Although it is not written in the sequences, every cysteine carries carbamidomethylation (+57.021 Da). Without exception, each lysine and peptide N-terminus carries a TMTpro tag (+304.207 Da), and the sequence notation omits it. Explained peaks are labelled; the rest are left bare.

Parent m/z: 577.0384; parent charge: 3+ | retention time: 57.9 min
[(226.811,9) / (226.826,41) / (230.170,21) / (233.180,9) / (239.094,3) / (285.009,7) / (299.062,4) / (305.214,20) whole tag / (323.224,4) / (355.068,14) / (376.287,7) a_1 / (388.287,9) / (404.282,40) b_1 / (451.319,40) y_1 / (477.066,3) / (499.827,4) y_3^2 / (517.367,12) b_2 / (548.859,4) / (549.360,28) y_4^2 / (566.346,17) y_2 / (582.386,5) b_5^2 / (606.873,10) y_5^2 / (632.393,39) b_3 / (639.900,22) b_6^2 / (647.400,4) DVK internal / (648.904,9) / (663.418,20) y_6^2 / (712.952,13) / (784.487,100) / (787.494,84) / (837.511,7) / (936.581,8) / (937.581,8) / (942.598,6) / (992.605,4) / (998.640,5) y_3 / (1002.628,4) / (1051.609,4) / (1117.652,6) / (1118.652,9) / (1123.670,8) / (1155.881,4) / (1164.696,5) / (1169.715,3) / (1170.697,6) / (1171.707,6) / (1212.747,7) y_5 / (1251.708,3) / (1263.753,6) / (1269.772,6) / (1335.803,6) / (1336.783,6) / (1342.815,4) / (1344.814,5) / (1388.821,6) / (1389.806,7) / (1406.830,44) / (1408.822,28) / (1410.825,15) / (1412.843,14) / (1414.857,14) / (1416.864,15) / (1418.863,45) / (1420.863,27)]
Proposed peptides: {"VIDVKDK": 0.99}
Elemental formula: C60[13C]21H140N12[15N]6O21
Calculated monoisotopic mass: 1728.0967 Da
Precursor mass error: -1.9 ppm
From protein: PilZ domain-containing protein (Bd2524, Q6MK86)
Protein's organism: Bdellovibrio bacteriovorus
Precursor neutral mass: 1728.093 Da

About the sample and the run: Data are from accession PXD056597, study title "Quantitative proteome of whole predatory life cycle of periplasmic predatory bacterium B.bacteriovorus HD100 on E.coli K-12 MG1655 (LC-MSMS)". Material from Bdellovibrio bacteriovorus HD100 was analysed. Enzyme used for proteolysis: trypsin. Instrument: Orbitrap Fusion Lumos.